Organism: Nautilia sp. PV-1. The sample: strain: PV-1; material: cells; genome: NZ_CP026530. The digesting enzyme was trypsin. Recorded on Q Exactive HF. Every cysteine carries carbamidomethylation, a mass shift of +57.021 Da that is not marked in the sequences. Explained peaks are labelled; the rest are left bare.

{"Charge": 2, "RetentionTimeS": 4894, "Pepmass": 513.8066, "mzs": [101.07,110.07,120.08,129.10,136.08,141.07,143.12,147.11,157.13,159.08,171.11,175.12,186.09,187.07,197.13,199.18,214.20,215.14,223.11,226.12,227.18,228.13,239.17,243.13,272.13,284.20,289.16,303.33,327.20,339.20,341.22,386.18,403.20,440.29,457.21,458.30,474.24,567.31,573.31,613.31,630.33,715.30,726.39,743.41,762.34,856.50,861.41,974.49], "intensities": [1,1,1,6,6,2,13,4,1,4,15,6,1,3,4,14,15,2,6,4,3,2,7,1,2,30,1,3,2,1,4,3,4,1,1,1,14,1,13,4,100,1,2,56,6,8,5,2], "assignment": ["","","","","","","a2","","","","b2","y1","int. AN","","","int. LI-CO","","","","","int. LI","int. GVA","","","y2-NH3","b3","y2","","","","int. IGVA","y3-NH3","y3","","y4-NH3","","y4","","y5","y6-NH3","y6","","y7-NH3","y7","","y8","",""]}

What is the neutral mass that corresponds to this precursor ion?
The value is 1025.599 Da, the product of (m/z − 1.00728) and 2.

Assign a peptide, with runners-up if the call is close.
GLIIGVANNR - 99%

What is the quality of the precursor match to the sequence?
The computed m/z is 513.8064; the error is therefore +0.5 ppm.